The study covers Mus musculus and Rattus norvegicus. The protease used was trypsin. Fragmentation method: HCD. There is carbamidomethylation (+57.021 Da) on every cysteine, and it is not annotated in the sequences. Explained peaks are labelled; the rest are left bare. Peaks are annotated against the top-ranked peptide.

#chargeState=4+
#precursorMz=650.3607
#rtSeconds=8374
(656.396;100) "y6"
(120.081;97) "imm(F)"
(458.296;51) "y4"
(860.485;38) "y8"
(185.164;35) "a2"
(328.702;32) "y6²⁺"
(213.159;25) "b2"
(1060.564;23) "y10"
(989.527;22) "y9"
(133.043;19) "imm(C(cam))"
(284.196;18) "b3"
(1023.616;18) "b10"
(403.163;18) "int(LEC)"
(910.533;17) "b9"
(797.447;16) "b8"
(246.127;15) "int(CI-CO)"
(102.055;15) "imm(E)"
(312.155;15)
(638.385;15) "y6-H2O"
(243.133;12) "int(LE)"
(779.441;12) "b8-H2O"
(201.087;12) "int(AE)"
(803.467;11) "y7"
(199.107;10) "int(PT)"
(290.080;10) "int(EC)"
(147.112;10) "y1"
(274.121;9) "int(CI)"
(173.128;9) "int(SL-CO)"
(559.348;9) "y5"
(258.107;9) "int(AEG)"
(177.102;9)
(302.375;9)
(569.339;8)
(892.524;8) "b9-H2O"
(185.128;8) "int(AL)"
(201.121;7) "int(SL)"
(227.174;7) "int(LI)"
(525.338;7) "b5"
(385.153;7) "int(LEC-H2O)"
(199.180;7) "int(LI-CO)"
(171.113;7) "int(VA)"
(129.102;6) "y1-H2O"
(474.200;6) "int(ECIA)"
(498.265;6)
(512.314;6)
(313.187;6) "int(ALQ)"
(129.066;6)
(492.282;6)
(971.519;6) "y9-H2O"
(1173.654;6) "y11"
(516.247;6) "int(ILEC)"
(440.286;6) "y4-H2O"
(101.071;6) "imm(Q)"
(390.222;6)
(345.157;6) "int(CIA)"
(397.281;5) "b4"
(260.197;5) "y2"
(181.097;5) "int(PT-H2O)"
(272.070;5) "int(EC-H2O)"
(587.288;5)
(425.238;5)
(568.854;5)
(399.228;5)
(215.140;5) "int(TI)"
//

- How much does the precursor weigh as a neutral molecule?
  Taking the proton mass 1.00728 off the m/z and then multiplying by 4 gives 2597.414 Da.

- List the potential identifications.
  LVALQGQSLILECIAEGFPTPTIK - confident, 99%

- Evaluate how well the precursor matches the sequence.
  The calculated m/z equals 650.3607; accordingly, the error equals -0.1 ppm.